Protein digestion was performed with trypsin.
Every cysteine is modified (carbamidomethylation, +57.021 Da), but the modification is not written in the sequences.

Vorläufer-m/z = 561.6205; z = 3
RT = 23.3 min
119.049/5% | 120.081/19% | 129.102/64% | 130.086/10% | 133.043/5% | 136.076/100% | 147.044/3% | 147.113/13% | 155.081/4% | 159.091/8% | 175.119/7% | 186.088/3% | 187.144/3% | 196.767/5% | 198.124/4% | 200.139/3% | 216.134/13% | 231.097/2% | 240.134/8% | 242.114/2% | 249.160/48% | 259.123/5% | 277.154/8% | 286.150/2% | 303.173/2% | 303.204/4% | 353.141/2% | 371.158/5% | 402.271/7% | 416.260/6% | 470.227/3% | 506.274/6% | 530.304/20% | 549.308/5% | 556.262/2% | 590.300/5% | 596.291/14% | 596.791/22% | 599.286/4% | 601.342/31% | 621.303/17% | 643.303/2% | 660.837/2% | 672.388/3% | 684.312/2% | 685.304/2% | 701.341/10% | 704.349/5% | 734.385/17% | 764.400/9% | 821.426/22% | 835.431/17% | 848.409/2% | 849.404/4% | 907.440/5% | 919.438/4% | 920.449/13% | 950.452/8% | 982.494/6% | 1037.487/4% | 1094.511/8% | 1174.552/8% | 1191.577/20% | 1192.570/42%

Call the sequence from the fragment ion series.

Precursor neutral mass is 1681.840 Da (m/z 561.6205, charge state 3+).

y ions read from the C-terminal end; the starting point is water plus a proton (19.018):
y1 175.119: +156.101 = R
y2 303.173: +128.054 = Q
y3 416.260: +113.087 = L/I
y4 530.304: +114.044 = N
y5 601.342: +71.038 = A
y6 764.400: +163.058 = Y
y7 821.426: +57.026 = G
y8 950.452: +129.026 = E
y9 1037.487: +87.035 = S
y10 1094.511: +57.024 = G
y11 1191.577: +97.066 = P
Whole peptide (MH+) minus the last y ion: 491.27 = a gap, not read here

b ions: N-terminus first, starting mass one proton (1.007):
b2 277.154: +276.147 = tentatively L/I + Y, order unknown
b 919.438: +642.284 = a gap, not read here

Given the precursor mass, the b ion at 277.154 and the y ion at 1191.577 break bonds that are 215.12 apart: tentatively K + S, order unknown

Combined: [276.147 Da][215.12 Da]PGSEGYANLQR. These steps give only the mass of each gap. L is written for L/I.

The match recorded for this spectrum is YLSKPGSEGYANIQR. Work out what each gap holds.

276.147 Da is YL, whose residues add up to 276.147.
215.12 Da is SK, whose residues add up to 215.127.
The whole peptide comes to 1681.842 Da, against 1681.840 measured.

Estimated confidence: 0.99
What each peak is:
* 136.08 = Y immonium
* 155.08 = internal PG
* 175.12 = y_1
* 186.09 = internal AN
* 198.12 = internal SK-H2O
* 216.13 = internal SK
* 242.11 = internal PGS
* 249.16 = a_2
* 277.15 = b_2
* 286.15 = y_2-NH3
* 303.17 = y_2
* 416.26 = y_3
* 530.30 = y_4
* 596.29 = y_11 2+
* 601.34 = y_5
* 764.40 = y_6
* 821.43 = y_7
* 919.44 = b_9
* 950.45 = y_8
* 1037.49 = y_9
* 1094.51 = y_10
* 1174.55 = y_11-NH3
* 1191.58 = y_11